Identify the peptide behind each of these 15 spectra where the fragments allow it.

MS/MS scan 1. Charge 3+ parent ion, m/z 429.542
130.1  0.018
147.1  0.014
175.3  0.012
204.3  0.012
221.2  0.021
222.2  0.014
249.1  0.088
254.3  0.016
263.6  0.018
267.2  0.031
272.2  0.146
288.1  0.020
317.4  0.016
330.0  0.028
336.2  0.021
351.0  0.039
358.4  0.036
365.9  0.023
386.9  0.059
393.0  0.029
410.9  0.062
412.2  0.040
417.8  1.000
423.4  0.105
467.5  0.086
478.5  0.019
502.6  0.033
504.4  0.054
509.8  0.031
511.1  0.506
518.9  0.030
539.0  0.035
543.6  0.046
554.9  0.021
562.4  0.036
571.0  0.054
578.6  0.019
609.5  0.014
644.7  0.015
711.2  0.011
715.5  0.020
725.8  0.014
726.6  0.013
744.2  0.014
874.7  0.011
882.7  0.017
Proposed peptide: EHSAFGDRPE[+14.0157]K
Conf.: probable, 85%
Formula: C55H83N17O19; Monoisotopic mass: 1285.6051 Da; Bonds covered: 5 of 10; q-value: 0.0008; Order not shown by the fragments: E1-H2, A4-F5, R8-K11
Interpreted peaks:
m/z 249.1: b2-18
m/z 267.2: b2
m/z 272.2: y2-18 or y4^2+
m/z 330.0: y5^2+
m/z 336.2: b3-18
m/z 358.4: y6^2+
m/z 467.5: y8^2+
m/z 511.1: y9^2+
m/z 543.6: y4

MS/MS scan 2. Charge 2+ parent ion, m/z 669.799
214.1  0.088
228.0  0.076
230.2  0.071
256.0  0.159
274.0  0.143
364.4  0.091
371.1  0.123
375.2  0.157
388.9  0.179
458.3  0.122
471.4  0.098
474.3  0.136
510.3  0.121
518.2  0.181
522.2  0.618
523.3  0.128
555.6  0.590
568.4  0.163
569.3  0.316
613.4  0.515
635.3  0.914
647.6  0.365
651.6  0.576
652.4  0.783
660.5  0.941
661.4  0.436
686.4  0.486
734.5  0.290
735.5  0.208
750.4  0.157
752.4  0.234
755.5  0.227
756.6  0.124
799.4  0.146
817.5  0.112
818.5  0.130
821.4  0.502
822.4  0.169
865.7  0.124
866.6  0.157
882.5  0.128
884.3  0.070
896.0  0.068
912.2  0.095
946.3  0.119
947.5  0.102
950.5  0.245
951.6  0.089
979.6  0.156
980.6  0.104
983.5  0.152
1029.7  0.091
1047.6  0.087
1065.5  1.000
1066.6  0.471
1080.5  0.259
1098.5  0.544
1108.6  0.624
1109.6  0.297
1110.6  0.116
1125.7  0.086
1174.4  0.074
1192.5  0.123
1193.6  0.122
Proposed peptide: [+42.0106]-AC[+57.0215]DESVLM[+15.9949]DLK
Conf.: favoured, 75%
Interpreted peaks:
m/z 256.0: b2-18
m/z 274.0: b2
m/z 371.1: b3-18
m/z 375.2: y3
m/z 518.2: b4
m/z 522.2: y4
m/z 523.3: y4 isotope
m/z 613.4: y10^2+
m/z 635.3: y5
m/z 660.5: precursor-18^2+
m/z 734.5: y6
m/z 799.4: b7-18
m/z 817.5: b7
m/z 821.4: y7
m/z 822.4: y7 isotope
m/z 946.3: b8-18
m/z 950.5: y8
m/z 951.6: y8 isotope
m/z 1065.5: y9
m/z 1066.6: y9 isotope
m/z 1174.4: b10-18
m/z 1192.5: b10

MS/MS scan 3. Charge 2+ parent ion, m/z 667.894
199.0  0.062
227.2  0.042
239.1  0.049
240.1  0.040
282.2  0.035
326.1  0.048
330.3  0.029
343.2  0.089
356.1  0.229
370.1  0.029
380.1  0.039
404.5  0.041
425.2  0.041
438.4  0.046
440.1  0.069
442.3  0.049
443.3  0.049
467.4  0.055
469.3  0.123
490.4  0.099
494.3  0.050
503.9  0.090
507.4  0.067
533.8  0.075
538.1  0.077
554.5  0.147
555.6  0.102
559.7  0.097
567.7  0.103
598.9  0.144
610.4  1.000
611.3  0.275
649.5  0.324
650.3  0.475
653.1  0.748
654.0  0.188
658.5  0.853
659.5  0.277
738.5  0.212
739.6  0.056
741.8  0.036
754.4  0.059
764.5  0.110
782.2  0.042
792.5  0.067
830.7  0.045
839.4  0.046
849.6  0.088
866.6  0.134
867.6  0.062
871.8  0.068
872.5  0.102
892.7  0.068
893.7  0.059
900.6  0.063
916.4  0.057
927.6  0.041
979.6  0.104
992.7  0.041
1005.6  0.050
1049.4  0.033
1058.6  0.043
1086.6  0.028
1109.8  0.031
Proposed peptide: [+26.0157]-SLEIQKPAVAPR
Conf.: probable, 85%
Monoisotopic mass: 1333.7718 Da; Bonds covered: 7 of 11; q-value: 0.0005; Order not shown by the fragments: S1-L2, P7-A8, A10-R12
Interpreted peaks:
m/z 227.2: b2
m/z 326.1: y3-17
m/z 343.2: y3
m/z 356.1: b3
m/z 442.3: y4
m/z 469.3: b4
m/z 490.4: y9^2+
m/z 610.4: y6
m/z 611.3: y6 isotope
m/z 658.5: precursor-18^2+
m/z 738.5: y7
m/z 739.6: y7 isotope
m/z 849.6: y8-17
m/z 866.6: y8
m/z 867.6: y8 isotope
m/z 979.6: y9
m/z 992.7: b9

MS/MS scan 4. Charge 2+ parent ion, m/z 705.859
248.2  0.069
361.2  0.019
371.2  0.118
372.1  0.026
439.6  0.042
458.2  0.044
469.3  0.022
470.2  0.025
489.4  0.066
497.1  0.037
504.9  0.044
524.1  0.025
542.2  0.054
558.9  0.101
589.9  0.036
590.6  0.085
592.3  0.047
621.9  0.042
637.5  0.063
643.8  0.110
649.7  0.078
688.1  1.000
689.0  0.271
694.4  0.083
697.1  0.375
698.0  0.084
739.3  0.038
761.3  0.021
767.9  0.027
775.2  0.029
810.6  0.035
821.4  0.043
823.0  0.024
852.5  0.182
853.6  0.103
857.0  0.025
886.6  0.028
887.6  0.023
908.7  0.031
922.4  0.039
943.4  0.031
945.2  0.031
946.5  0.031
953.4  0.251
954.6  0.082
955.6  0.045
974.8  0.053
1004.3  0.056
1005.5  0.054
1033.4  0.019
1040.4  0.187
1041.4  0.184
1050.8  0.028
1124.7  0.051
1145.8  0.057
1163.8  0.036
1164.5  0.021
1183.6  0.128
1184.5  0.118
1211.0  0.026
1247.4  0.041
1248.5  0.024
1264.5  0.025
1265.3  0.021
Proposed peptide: LNE[+14.0157]STFDTQITK
Conf.: probable, 90%
Formula: C61H99N15O23; Monoisotopic mass: 1409.7038 Da; Bonds covered: 9 of 11; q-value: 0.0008; Order not shown by the fragments: L1-N2, F6-D7
Interpreted peaks:
m/z 248.2: y2
m/z 361.2: y3
m/z 371.2: b3
m/z 372.1: b3 isotope
m/z 458.2: b4
m/z 489.4: y4
m/z 542.2: b5-17
m/z 590.6: y5
m/z 592.3: y10^2+
m/z 688.1: b6-18
m/z 689.0: b6-18 isotope
m/z 697.1: precursor-18^2+
m/z 821.4: b7
m/z 852.5: y7
m/z 853.6: y7 isotope
m/z 922.4: b8
m/z 953.4: y8
m/z 954.6: y8 isotope
m/z 1033.4: b9-17
m/z 1040.4: y9
m/z 1183.6: y10
m/z 1184.5: y10 isotope
m/z 1264.5: b11
m/z 1265.3: b11 isotope

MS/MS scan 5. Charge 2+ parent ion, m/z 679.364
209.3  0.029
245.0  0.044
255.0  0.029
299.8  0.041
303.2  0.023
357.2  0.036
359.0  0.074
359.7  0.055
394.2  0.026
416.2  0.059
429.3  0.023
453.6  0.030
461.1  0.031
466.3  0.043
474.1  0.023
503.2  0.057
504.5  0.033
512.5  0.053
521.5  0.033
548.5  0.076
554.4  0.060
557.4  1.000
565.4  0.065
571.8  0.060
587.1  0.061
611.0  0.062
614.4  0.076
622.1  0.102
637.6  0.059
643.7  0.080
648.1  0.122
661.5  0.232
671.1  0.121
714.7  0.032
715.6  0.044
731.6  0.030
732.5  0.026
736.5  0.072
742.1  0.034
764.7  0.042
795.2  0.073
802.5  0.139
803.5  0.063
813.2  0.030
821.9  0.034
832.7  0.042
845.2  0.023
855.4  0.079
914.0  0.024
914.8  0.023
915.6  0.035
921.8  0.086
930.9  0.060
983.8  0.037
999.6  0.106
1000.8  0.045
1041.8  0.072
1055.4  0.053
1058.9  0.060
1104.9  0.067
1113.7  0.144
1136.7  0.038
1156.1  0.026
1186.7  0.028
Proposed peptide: DEPTGE[+14.0157]VLSLVGK
Conf.: probable, 85%
Formula: C59H100N14O22; Monoisotopic mass: 1356.7137 Da; Bonds covered: 7 of 12; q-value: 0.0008; Order not shown by the fragments: P3-T4, G5-E6, V7-L8, V11-K13
Interpreted peaks:
m/z 245.0: b2
m/z 303.2: y3
m/z 416.2: y4
m/z 557.4: y11^2+
m/z 622.1: y12^2+
m/z 715.6: y7
m/z 855.4: b8
m/z 915.6: y9
m/z 999.6: y10-17
m/z 1000.8: y10-17 isotope
m/z 1055.4: b10
m/z 1113.7: y11
m/z 1136.7: b11-18

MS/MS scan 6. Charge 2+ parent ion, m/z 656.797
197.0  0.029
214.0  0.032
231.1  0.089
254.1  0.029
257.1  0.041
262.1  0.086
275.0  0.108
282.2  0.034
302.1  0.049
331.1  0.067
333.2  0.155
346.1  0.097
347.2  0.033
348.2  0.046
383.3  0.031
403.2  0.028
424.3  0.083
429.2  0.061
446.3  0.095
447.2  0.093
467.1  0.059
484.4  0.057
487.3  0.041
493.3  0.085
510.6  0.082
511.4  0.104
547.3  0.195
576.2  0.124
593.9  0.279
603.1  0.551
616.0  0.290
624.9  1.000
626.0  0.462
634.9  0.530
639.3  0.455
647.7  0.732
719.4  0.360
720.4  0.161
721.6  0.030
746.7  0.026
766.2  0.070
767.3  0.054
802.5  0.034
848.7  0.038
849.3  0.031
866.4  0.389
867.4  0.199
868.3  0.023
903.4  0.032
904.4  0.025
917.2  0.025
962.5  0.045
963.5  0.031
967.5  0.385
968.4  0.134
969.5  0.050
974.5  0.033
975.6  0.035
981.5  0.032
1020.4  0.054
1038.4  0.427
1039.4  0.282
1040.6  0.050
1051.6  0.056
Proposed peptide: [+42.0106]-TMATM[+15.9949]GDTLASR
Conf.: favoured, 75%
Interpreted peaks:
m/z 257.1: b2-18
m/z 262.1: y2
m/z 275.0: b2
m/z 333.2: y3
m/z 346.1: b3
m/z 429.2: b4-18
m/z 446.3: y4
m/z 447.2: b4
m/z 484.4: y9^2+
m/z 547.3: y5
m/z 576.2: b5-18
m/z 647.7: precursor-18^2+
m/z 719.4: y7
m/z 720.4: y7 isotope
m/z 766.2: b7
m/z 866.4: y8
m/z 867.4: y8 isotope
m/z 962.5: b9-18
m/z 963.5: b9-18 isotope
m/z 967.5: y9
m/z 968.4: y9 isotope
m/z 1020.4: y10-18
m/z 1038.4: y10
m/z 1039.4: y10 isotope
m/z 1051.6: b10

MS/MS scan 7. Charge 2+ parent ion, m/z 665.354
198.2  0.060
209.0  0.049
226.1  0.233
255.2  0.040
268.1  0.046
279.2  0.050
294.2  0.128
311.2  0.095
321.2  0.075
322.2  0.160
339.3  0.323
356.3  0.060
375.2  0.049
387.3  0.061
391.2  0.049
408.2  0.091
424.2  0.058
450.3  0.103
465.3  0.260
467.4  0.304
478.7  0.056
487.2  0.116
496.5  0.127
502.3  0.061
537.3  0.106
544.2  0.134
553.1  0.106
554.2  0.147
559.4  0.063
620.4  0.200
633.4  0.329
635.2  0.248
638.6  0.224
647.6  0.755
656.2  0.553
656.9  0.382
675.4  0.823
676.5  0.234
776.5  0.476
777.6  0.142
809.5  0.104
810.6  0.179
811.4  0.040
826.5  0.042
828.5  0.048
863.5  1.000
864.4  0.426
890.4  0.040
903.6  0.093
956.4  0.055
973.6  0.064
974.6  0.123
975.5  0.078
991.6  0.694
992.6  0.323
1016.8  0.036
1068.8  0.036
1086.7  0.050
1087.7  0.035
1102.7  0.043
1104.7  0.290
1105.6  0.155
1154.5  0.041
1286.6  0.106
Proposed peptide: [+26.0157]-QALQSTPLGSSSK
Conf.: favoured, 75%
Interpreted peaks:
m/z 198.2: a2
m/z 209.0: b2-17
m/z 226.1: b2
m/z 311.2: a3
m/z 322.2: b3-17
m/z 339.3: b3
m/z 391.2: y4-17
m/z 408.2: y4
m/z 450.3: b4-17
m/z 465.3: y5
m/z 467.4: b4
m/z 496.5: y10^2+
m/z 537.3: b5-17
m/z 553.1: y11^2+
m/z 554.2: b5
m/z 656.2: precursor-18^2+
m/z 675.4: y7
m/z 676.5: y7 isotope
m/z 776.5: y8
m/z 777.6: y8 isotope
m/z 863.5: y9
m/z 864.4: y9 isotope
m/z 973.6: y10-18
m/z 974.6: y10-17
m/z 975.5: y10-17 isotope
m/z 991.6: y10
m/z 992.6: y10 isotope
m/z 1086.7: y11-18
m/z 1104.7: y11
m/z 1105.6: y11 isotope

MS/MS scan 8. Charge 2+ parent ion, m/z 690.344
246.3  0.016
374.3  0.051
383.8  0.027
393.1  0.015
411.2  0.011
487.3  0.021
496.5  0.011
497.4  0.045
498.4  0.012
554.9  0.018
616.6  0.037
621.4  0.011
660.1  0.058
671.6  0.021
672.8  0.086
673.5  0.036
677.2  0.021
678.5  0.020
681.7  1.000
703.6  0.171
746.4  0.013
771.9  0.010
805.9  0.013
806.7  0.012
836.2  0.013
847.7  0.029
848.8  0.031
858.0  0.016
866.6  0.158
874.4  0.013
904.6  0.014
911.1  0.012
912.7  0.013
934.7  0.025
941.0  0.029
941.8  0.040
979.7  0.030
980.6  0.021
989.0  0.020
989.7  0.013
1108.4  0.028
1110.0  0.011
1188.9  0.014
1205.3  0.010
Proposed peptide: QE[+14.0157]ELYSELQAR
Conf.: favoured, 80%
Also possible: QEE[+14.0157]LYSELQAR (outside chance, 5%)
The fragments leave the site open.
Interpreted peaks, taking the likeliest candidate:
m/z 246.3: y2
m/z 374.3: y3
m/z 487.3: y4
m/z 497.4: b4-17
m/z 498.4: b4-17 isotope
m/z 616.6: y5
m/z 677.2: b5
m/z 681.7: precursor-18^2+
m/z 703.6: y6
m/z 866.6: y7
m/z 979.7: y8
m/z 980.6: y8 isotope

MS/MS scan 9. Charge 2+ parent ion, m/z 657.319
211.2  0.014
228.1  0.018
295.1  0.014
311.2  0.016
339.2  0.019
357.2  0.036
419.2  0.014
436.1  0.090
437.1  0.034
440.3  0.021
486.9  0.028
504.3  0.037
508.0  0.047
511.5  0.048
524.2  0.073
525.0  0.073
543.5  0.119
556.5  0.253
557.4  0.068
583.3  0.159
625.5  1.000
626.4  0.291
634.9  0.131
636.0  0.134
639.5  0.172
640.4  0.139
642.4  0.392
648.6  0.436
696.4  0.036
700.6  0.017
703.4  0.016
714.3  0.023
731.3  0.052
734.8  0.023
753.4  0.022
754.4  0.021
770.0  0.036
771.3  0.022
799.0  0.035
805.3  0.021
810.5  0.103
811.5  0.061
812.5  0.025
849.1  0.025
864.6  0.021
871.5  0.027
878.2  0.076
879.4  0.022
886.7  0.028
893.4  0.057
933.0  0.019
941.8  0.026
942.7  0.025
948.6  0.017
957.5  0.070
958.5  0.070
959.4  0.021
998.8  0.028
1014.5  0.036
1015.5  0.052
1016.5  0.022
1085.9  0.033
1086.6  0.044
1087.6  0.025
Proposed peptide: [+26.0157]-SDKM[+15.9949]NIFGGFR
Conf.: favoured, 80%
Interpreted peaks:
m/z 339.2: b3-18
m/z 357.2: b3
m/z 436.1: y4
m/z 437.1: y4 isotope
m/z 504.3: b4
m/z 543.5: y9^2+
m/z 583.3: y5
m/z 648.6: precursor-18^2+
m/z 696.4: y6
m/z 714.3: b6-17
m/z 731.3: b6
m/z 810.5: y7
m/z 811.5: y7 isotope
m/z 957.5: y8

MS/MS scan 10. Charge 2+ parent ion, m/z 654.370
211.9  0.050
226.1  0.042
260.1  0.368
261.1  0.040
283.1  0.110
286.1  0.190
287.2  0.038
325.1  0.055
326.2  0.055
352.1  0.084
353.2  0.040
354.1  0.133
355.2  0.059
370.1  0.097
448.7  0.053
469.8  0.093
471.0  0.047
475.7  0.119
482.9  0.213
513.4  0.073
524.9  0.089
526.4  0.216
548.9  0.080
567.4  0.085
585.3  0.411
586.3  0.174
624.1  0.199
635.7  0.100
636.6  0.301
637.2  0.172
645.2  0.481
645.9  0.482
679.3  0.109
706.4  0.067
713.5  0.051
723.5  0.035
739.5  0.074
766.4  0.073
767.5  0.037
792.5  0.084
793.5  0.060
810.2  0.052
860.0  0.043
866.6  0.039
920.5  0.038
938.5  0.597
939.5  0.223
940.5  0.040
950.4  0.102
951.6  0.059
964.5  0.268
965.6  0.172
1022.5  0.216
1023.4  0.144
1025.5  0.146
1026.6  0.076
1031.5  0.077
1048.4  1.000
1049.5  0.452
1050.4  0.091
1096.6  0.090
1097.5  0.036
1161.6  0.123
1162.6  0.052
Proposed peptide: [+26.0157]-ANASPQKPLDLK
Conf.: favoured, 75%
Interpreted peaks:
m/z 211.9: b2
m/z 260.1: y2
m/z 283.1: b3
m/z 352.1: b4-18
m/z 370.1: b4
m/z 469.8: y8^2+
m/z 513.4: y9^2+
m/z 524.9: b10^2+
m/z 548.9: y10^2+
m/z 585.3: y5
m/z 586.3: y5 isotope
m/z 645.2: precursor-18^2+
m/z 706.4: b7-17
m/z 713.5: y6
m/z 920.5: y8-18
m/z 938.5: y8
m/z 939.5: y8 isotope
m/z 1025.5: y9
m/z 1026.6: y9 isotope
m/z 1031.5: b10-17
m/z 1048.4: b10
m/z 1049.5: b10 isotope
m/z 1096.6: y10
m/z 1097.5: y10 isotope
m/z 1161.6: b11
m/z 1162.6: b11 isotope

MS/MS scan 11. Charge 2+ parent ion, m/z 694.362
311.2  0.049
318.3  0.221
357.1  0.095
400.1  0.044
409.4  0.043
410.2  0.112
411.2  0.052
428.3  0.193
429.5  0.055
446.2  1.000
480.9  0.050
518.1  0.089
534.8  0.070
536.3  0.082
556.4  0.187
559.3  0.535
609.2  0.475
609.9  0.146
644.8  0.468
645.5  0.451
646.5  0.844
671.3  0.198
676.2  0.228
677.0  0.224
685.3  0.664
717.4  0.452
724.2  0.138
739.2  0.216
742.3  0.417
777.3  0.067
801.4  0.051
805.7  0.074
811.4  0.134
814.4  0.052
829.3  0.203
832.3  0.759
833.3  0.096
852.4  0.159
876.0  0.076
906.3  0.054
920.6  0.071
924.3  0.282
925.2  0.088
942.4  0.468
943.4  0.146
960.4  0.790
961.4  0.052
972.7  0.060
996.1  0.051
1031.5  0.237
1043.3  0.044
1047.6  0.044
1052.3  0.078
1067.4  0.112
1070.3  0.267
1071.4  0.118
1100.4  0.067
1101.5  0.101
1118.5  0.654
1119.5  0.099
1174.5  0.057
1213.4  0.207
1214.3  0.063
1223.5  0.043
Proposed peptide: GIVSAQDASLQE[+14.0157]R
Conf.: probable, 90%
Formula: C57H98N18O22; Monoisotopic mass: 1386.7103 Da; Bonds covered: 11 of 12; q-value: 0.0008; Order not shown by the fragments: G1-I2
Interpreted peaks:
m/z 318.3: y2
m/z 357.1: b4
m/z 400.1: a5
m/z 410.2: b5-18
m/z 428.3: b5
m/z 429.5: b5 isotope
m/z 446.2: y3
m/z 480.9: y8^2+
m/z 556.4: b6
m/z 559.3: y4
m/z 609.2: y11^2+
m/z 646.5: y5
m/z 671.3: b7
m/z 685.3: precursor-18^2+
m/z 717.4: y6
m/z 724.2: b8-18
m/z 742.3: b8
m/z 801.4: a9
m/z 811.4: b9-18
m/z 814.4: y7-18
m/z 829.3: b9
m/z 832.3: y7
m/z 833.3: y7 isotope
m/z 942.4: b10
m/z 943.4: b10 isotope
m/z 960.4: y8
m/z 961.4: y8 isotope
m/z 1031.5: y9
m/z 1070.3: b11
m/z 1071.4: b11 isotope
m/z 1100.4: y10-18
m/z 1101.5: y10-17
m/z 1118.5: y10
m/z 1119.5: y10 isotope
m/z 1213.4: b12
m/z 1214.3: b12 isotope

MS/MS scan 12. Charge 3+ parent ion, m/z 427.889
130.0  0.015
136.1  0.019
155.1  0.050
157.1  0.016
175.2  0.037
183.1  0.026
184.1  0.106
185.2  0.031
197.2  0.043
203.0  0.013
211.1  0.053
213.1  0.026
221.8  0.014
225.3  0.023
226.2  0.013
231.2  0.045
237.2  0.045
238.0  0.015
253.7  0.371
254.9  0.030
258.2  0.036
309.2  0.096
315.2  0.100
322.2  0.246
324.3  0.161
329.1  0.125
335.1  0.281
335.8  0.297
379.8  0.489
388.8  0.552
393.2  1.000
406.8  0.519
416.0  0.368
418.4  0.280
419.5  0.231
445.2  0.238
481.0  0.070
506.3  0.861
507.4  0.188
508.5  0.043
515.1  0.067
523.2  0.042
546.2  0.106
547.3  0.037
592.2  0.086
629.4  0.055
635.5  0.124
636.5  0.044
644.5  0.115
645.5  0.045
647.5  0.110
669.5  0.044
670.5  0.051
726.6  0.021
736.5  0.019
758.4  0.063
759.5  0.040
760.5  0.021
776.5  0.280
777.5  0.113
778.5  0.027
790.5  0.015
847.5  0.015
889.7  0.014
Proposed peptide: [+26.0157]-VKYETELAM[+15.9949]R
Conf.: favoured, 70%
Interpreted peaks:
m/z 136.1: imm(Y)
m/z 175.2: y1
m/z 197.2: y3^2+
m/z 237.2: b2-17
m/z 253.7: y4^2+
m/z 309.2: y5-18^2+
m/z 315.2: b5-18^2+
m/z 322.2: y2
m/z 324.3: b5^2+
m/z 379.8: b6-18^2+
m/z 388.8: b6^2+
m/z 393.2: y3
m/z 445.2: b7^2+
m/z 481.0: b8^2+
m/z 506.3: y4
m/z 507.4: y4 isotope
m/z 515.1: y8^2+
m/z 546.2: b4
m/z 547.3: b4 isotope
m/z 629.4: b5-18
m/z 635.5: y5
m/z 636.5: y5 isotope
m/z 647.5: b5
m/z 758.4: b6-18
m/z 759.5: b6-18 isotope
m/z 776.5: b6
m/z 777.5: b6 isotope

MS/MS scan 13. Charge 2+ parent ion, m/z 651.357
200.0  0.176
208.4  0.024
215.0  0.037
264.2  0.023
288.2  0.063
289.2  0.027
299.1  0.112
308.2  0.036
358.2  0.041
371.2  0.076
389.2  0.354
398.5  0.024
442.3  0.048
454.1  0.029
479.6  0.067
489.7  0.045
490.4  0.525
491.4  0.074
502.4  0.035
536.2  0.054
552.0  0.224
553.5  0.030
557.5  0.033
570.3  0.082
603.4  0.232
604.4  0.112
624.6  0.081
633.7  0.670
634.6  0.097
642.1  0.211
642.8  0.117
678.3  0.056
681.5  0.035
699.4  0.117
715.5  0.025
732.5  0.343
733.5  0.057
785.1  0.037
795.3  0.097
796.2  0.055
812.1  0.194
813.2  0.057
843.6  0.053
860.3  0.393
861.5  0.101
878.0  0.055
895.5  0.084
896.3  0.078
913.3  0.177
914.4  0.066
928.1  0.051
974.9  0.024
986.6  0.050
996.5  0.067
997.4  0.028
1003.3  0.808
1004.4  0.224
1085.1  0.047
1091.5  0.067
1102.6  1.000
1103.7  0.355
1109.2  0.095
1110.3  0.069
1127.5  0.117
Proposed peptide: AQVE[+14.0157]QELTTLR
Conf.: probable, 90%
Formula: C55H96N16O20; Monoisotopic mass: 1300.6987 Da; Bonds covered: 9 of 10; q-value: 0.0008; Order not shown by the fragments: A1-Q2
Interpreted peaks:
m/z 200.0: b2
m/z 288.2: y2
m/z 299.1: b3
m/z 371.2: y3-18
m/z 389.2: y3
m/z 442.3: b4
m/z 490.4: y4
m/z 491.4: y4 isotope
m/z 502.4: y8^2+
m/z 552.0: y9^2+ or b5-18
m/z 570.3: b5
m/z 603.4: y5
m/z 604.4: y5 isotope
m/z 642.1: precursor-18^2+
m/z 699.4: b6
m/z 732.5: y6
m/z 733.5: y6 isotope
m/z 795.3: b7-17
m/z 796.2: b7-17 isotope
m/z 812.1: b7
m/z 813.2: b7 isotope
m/z 860.3: y7
m/z 861.5: y7 isotope
m/z 895.5: b8-18
m/z 913.3: b8
m/z 914.4: b8 isotope
m/z 996.5: b9-18
m/z 1003.3: y8
m/z 1004.4: y8 isotope
m/z 1102.6: y9
m/z 1103.7: y9 isotope
m/z 1127.5: b10

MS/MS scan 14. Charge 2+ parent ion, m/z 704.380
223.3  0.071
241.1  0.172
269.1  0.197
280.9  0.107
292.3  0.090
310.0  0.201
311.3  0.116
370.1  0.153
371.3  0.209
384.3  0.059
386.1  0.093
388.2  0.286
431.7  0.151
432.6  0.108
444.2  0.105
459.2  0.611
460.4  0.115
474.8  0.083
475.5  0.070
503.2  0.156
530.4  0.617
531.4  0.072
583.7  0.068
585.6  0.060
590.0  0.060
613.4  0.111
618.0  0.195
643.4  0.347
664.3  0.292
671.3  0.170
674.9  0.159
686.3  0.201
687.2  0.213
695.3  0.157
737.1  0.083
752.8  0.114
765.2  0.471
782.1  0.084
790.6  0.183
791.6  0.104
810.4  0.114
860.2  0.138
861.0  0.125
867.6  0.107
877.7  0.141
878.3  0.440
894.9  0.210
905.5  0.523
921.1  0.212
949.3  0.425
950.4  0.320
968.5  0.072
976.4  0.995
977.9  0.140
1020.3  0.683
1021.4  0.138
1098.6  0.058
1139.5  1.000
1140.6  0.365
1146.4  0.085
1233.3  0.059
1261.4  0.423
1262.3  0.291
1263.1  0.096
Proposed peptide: [+26.0157]-ELYADFIAAQIK
Conf.: probable, 90%
Monoisotopic mass: 1406.7446 Da; Bonds covered: 9 of 11; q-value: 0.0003; Order not shown by the fragments: E1-L2, Q10-I11
Interpreted peaks:
m/z 241.1: a2
m/z 269.1: b2
m/z 370.1: y3-18
m/z 388.2: y3
m/z 459.2: y4
m/z 503.2: b4
m/z 530.4: y5
m/z 531.4: y5 isotope
m/z 590.0: a5
m/z 618.0: b5
m/z 643.4: y6
m/z 695.3: precursor-18^2+
m/z 765.2: b6
m/z 790.6: y7
m/z 791.6: y7 isotope
m/z 860.2: b7-18
m/z 878.3: b7
m/z 905.5: y8
m/z 949.3: b8
m/z 950.4: b8 isotope
m/z 976.4: y9
m/z 1020.3: b9
m/z 1021.4: b9 isotope
m/z 1139.5: y10
m/z 1140.6: y10 isotope
m/z 1261.4: b11
m/z 1262.3: b11 isotope

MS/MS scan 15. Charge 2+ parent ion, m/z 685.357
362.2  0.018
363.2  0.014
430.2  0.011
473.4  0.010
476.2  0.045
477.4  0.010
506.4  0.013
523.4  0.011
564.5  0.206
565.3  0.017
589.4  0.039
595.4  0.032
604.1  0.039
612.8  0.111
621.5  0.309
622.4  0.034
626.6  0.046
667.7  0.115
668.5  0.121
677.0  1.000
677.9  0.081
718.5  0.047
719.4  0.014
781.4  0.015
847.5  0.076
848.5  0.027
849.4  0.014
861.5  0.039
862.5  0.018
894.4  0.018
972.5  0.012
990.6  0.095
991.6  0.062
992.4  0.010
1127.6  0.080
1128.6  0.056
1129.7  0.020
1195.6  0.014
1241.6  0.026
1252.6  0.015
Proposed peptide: KNHE[+14.0157]EEISTLR
Conf.: probable, 85%
Formula: C57H96N18O21; Monoisotopic mass: 1368.6997 Da; Bonds covered: 8 of 10; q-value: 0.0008; Order not shown by the fragments: S8-L10
Interpreted peaks:
m/z 362.2: b3-18
m/z 476.2: y4
m/z 477.4: y4 isotope
m/z 564.5: y9^2+
m/z 589.4: y5
m/z 621.5: y10^2+
m/z 718.5: y6
m/z 719.4: y6 isotope
m/z 781.4: b6
m/z 847.5: y7
m/z 848.5: y7 isotope
m/z 894.4: b7
m/z 990.6: y8
m/z 991.6: y8 isotope
m/z 1127.6: y9
m/z 1128.6: y9 isotope
m/z 1195.6: b10
m/z 1241.6: y10

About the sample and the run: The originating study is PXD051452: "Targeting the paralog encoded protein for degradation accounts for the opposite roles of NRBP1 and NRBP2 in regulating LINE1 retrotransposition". The sample originates from Homo sapiens. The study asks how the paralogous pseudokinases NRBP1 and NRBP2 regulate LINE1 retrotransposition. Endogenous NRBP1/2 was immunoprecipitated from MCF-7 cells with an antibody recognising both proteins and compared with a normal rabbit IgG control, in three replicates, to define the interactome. Enzyme: trypsin. Fragment m/z values are accurate only to about 0.5.